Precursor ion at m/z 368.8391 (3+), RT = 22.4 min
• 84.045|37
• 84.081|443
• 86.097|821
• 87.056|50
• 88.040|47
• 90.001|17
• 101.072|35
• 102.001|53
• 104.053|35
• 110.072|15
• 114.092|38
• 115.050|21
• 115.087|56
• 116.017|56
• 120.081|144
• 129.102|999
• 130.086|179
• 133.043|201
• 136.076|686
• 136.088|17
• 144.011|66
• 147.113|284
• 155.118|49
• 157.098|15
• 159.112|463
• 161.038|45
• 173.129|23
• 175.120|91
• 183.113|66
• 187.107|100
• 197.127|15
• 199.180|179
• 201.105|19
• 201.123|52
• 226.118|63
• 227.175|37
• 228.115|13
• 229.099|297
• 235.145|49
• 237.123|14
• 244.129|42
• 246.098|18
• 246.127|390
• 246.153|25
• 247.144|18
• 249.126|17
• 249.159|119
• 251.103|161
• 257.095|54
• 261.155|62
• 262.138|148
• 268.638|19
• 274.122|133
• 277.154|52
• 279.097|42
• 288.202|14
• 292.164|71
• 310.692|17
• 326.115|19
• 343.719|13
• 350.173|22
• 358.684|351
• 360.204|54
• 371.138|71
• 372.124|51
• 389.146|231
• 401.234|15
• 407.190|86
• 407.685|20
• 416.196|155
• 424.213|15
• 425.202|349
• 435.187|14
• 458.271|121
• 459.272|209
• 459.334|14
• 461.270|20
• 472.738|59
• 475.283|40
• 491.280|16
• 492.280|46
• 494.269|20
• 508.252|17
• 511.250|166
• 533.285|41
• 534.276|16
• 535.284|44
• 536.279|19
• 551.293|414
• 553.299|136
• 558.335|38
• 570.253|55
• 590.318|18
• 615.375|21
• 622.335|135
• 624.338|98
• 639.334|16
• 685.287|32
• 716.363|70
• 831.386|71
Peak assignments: {"147.113": "y1 +K", "262.138": "y2 +D", "425.202": "y3 +Y", "553.299": "y4 +K", "277.154": "y4++", "716.363": "y5 +Y", "358.684": "y5++", "831.386": "y6 +D", "416.196": "y6++", "472.738": "y7++ +L", "274.122": "b2 +C[Carbamidomethyl]L", "389.146": "b3 +D", "129.102": "y1-H2O", "130.086": "y1-NH3", "244.129": "y2-H2O", "407.190": "y3-H2O", "535.284": "y4-H2O", "268.638": "y4-NH3++", "350.173": "y5-NH3++", "407.685": "y6-NH3++", "371.138": "b3-H2O", "133.043": "a1", "246.127": "a2", "251.103": "internal DY-CO", "279.097": "internal DY", "292.164": "internal YK", "570.253": "internal DYKY", "84.081": "imm K-NH3", "86.097": "imm L/I", "88.040": "imm D", "136.076": "imm Y"}
ID: C[Carbamidomethyl]LDYKYDK
Confidence in the match: 99%
PTMs: carbamidomethylation on C1
Chemical formula: C49H73N11O16S
Calculated monoisotopic mass: 1103.4957 Da
Precursor mass error: -0.2 ppm
Protein match: Serine protease K12H4.7 (A0A7M7QNF4)
Location: 330-337
Measured neutral mass: 1103.495 Da
Order not fixed by the main ion series: none

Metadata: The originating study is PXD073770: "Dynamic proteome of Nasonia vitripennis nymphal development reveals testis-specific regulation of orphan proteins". The sample under study is from Nasonia vitripennis. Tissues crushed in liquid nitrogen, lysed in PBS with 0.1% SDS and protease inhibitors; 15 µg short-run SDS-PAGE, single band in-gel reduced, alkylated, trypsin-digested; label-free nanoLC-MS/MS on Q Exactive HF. The protein sample was treated with trypsin for digestion. Which instrument? Q Exactive HF.